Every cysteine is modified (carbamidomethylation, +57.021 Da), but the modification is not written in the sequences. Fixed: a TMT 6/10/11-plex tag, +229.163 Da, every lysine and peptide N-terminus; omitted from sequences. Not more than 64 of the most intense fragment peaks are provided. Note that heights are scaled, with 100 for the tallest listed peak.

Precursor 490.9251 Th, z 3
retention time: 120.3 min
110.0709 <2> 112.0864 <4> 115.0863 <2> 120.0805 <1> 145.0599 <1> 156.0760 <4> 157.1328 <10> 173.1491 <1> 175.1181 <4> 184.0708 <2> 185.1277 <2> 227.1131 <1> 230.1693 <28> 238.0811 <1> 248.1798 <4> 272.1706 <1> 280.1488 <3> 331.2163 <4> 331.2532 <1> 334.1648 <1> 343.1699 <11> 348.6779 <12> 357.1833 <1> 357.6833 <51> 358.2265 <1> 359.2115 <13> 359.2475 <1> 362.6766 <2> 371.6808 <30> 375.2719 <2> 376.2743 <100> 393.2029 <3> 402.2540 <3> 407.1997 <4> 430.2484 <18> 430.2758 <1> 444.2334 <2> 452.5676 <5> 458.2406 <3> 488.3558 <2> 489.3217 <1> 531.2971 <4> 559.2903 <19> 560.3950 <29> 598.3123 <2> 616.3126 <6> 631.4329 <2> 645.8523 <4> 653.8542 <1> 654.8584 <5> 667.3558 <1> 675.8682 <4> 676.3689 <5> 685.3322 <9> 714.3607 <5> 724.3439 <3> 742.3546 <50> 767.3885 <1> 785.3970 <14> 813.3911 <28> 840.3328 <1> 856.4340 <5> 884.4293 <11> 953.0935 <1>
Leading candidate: EAEGS(+79.97)GAALK
ID confidence: 99%
Modified residues: phosphorylation on S5
Error: +0.1 ppm
Bonds covered: 7 of 9
Source protein: PAS domain-containing protein (CHLRE_08g362050v5, A0A2K3DGK9)
Location: 1811-1820
Taxon: Chlamydomonas reinhardtii
Measured neutral mass: 1469.753 Da
Order taken from the database: S5-G6, A8-L9
Peak identities: y1 +K 376.2743, y3 +AL 560.3950, y4 +A 631.4329, b1 +E 359.2115, b2 +A 430.2484, b3 +E 559.2903, b4 +G 616.3126, b6 +S(+79.97)G 840.3328, y1-17 359.2475, b5-98 685.3322, b6-98 742.3546, b7-98 813.3911, b8-98 884.4293, a1 331.2163, a2 402.2540, a3 531.2971, internal AL-28 157.1328, internal AL 185.1277, intact tag 230.1693

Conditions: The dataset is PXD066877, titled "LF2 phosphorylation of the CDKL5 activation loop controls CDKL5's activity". Taxon: Chlamydomonas reinhardtii. The sample: method: TMT 6-plex, Q Exactive Plus. Proteolysis was carried out with trypsin. Tandem mass spectra were obtained by HCD.